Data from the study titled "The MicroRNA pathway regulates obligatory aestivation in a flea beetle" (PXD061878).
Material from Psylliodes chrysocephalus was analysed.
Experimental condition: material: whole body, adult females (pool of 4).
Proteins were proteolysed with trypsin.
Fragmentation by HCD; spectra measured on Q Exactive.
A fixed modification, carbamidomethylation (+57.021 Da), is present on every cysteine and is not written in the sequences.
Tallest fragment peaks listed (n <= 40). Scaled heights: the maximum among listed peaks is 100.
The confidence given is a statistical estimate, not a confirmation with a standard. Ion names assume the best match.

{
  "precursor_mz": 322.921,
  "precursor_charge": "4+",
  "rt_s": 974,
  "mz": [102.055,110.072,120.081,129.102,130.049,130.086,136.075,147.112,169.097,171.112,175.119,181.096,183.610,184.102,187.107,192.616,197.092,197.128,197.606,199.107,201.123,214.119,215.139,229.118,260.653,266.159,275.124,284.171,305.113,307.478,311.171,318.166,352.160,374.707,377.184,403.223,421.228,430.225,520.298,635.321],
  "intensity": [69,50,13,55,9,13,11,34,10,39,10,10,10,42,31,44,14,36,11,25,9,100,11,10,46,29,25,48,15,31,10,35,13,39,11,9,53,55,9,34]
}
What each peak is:
| m/z | ion |
|---|---|
| 214.12 | b2 |
| 102.06 | imm E |
| 129.10 | y1-H2O |
| 430.23 | y7-H2O^2+ |
| 421.23 | y3 |
| 110.07 | imm H |
| 284.17 | y2 |
| 260.65 | y4^2+ |
| 374.71 | y6^2+ |
| 171.11 | internal PT-CO |
| 318.17 | y5^2+ |
| 635.32 | y5 |
| 147.11 | y1 |
| 266.16 | y2-H2O |
| 199.11 | internal PT |
| 275.12 | internal HH |
| 197.09 | b2-NH3 |
| 352.16 | internal DVH |
| 130.09 | y1-NH3 |
| 229.12 | internal LD |
| 181.10 | internal PT-H2O |
| 311.17 | b3 |
| 520.30 | y4 |
| 403.22 | y3-H2O |
| 201.12 | internal LD-CO |
Candidates, best first:
1. VNPTELDVHHK (prob. 99%)
Modifications: none | Molecular formula: C56H89N17O18 | Theoretical neutral mass: 1287.6571 Da | Intensity explained: 74% | Bond coverage: 8 of 10 | Protein match: Apolipophorin (PSYICH_LOCUS3168, A0A9P0CET2) | Protein positions: 1383-1393 | Measured neutral mass: 1287.655 Da